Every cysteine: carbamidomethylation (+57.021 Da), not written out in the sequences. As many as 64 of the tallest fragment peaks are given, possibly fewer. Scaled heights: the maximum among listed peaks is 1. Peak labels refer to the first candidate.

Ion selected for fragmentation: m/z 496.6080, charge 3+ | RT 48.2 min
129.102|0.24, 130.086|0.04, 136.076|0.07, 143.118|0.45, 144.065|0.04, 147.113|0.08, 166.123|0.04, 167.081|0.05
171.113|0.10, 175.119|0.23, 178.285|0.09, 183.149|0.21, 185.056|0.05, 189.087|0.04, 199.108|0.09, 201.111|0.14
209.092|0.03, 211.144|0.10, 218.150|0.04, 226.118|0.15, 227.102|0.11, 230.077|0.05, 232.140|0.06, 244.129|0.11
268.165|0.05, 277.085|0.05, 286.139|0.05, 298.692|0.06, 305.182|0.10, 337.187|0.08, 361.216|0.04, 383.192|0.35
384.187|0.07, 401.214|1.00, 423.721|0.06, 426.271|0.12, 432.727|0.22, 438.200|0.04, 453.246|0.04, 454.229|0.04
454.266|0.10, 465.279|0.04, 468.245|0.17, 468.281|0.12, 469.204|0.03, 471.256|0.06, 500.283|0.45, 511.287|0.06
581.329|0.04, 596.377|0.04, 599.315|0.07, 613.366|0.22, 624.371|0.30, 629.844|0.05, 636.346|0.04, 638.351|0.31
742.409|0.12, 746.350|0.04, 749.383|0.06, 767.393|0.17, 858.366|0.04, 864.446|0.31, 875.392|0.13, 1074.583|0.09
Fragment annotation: y1-H2O at 129.102, y1-NH3 at 130.086, imm. Y at 136.076, a2 at 143.118, y1 at 147.113, b2 at 171.113, b4-NH3²⁺ at 199.108, y2 at 218.150, b3 at 286.139, y3 at 305.182, b7²⁺ at 361.216, y8-H2O²⁺ at 423.721, y8²⁺ at 432.727, internal-IDKP at 454.266, y4 at 468.245, b5 at 511.287, y5 at 581.329, a6 at 596.377, b6 at 624.371, y6 at 638.351, y7-H2O at 749.383, y7 at 767.393, y8 at 864.446, y10 at 1074.583
Best candidate: GIDKPIPEGLYSAK - 99%
Modified residues: none | Chemical formula: C68H110N16O21 | Calculated monoisotopic mass: 1486.8031 Da | Error: -0.7 ppm | Protein's organism: Escherichia coli | Measured neutral mass: 1486.802 Da

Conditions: Species: Escherichia coli. The sample: run type: fraction series; strain: K12; material: affinity pull-down eluate from cell lysate; genotype: SPA-tagged rpoB; treatment: anti-FLAG pull-down, bait RpoB; extract: sulfo-SDA crosslinked tryptic peptides, peptide size exclusion fraction; fraction: SEC fraction 11. Protease for the digest: trypsin. Note that the instrument was Orbitrap Fusion Lumos.